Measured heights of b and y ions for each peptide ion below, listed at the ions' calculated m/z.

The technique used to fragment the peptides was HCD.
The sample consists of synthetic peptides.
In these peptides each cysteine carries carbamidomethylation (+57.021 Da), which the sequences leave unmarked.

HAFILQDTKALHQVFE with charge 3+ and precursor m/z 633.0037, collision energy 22
[148.060,38.2] (y1)
[209.103,34.2] (b2)
[295.129,78.3] (y2)
[355.703,3.9] (b6²⁺)
[356.172,7.7] (b3)
[394.197,8.3] (y3)
[469.256,11.4] (b4)
[486.269,21.1] (y8²⁺)
[522.256,10.3] (y4)
[527.788,7.0] (b9²⁺)
[536.793,46.4] (y9²⁺)
[563.306,4.0] (b10²⁺)
[582.340,8.3] (b5)
[594.306,4.0] (y10²⁺)
[659.315,16.3] (y5)
[688.378,42.4] (b12²⁺)
[710.398,6.0] (b6)
[714.878,6.8] (y12²⁺)
[752.407,30.5] (b13²⁺)
[771.420,9.5] (y13²⁺)
[772.399,5.3] (y6)
[801.941,100.0] (b14²⁺)
[825.425,36.0] (b7)
[843.436,9.6] (y7)
[844.954,29.5] (y14²⁺)
[875.475,16.1] (b15²⁺)
[880.473,16.6] (y15²⁺)
[926.473,5.3] (b8)

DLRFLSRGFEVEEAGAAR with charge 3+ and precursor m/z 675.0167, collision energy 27
[175.119,74.4] (y1)
[374.215,17.6] (y4)
[385.219,21.4] (b3)
[444.756,40.7] (b7²⁺)
[445.252,100.0] (y5)
[574.294,70.1] (y6)
[611.322,61.0] (b10²⁺)
[645.372,12.6] (b5)
[660.857,16.2] (b11²⁺)
[689.839,20.5] (y13²⁺)
[703.337,52.7] (y7)
[725.378,36.8] (b12²⁺)
[746.381,17.5] (y14²⁺)
[789.899,85.3] (b13²⁺)
[802.405,56.8] (y8)
[819.915,79.7] (y15²⁺)
[825.418,15.1] (b14²⁺)
[853.928,31.4] (b15²⁺)
[889.447,89.3] (b16²⁺)
[924.966,92.7] (b17²⁺)
[931.448,11.5] (y9)
[1135.538,16.3] (y11)

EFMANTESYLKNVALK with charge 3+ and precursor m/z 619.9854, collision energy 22
[147.113,1.7] (y1)
[277.118,10.2] (b2)
[408.159,1.1] (b3)
[518.313,4.0] (y9²⁺)
[582.835,8.1] (y10²⁺)
[633.359,32.2] (y11²⁺)
[690.380,74.3] (y12²⁺)
[725.899,100.0] (y13²⁺)
[791.419,56.6] (y14²⁺)

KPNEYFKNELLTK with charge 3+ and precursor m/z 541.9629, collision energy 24
[147.113,27.0] (y1)
[226.155,5.8] (b2)
[248.160,11.3] (y2)
[423.258,11.7] (y7²⁺)
[454.237,8.8] (b7²⁺)
[469.241,12.6] (b4)
[474.329,7.9] (y4)
[511.259,15.2] (b8²⁺)
[575.780,8.6] (b9²⁺)
[578.324,16.5] (y9²⁺)
[632.304,21.8] (b5)
[632.322,21.8] (b10²⁺)
[688.864,20.6] (b11²⁺)
[699.867,14.9] (y11²⁺)
[717.414,28.3] (y6)
[739.388,16.1] (b12²⁺)
[748.393,100.0] (y12²⁺)
[779.372,25.1] (b6)
[907.467,7.2] (b7)

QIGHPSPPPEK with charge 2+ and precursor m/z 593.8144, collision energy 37
[147.113,22.4] (y1)
[242.150,4.4] (b2)
[276.155,4.4] (y2)
[299.171,2.1] (b3)
[310.661,1.2] (b6²⁺)
[359.188,1.8] (b7²⁺)
[373.208,26.1] (y3)
[407.714,1.1] (b8²⁺)
[436.230,6.9] (b4)
[444.732,1.4] (y8²⁺)
[470.261,44.4] (y4)
[529.785,1.6] (y10²⁺)
[533.283,1.0] (b5)
[567.314,100.0] (y5)
[620.315,5.3] (b6)
[654.346,10.2] (y6)
[717.368,4.0] (b7)
[751.398,36.1] (y7)
[945.479,13.7] (y9)

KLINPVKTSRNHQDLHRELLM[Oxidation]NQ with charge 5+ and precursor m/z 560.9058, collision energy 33
[147.076,100.0] (y1)
[242.186,11.0] (b2)
[261.119,28.4] (y2)
[355.270,14.9] (b3)
[408.155,6.1] (y3)
[469.313,41.4] (b4)
[506.295,14.1] (b13³⁺)
[544.637,47.6] (b14³⁺)
[566.366,9.5] (b5)
[634.323,5.0] (y5)
[723.066,13.3] (b18³⁺)
[760.761,64.5] (b19³⁺)
[798.456,56.6] (b20³⁺)
[816.452,25.3] (b14²⁺)
[847.467,18.9] (b21³⁺)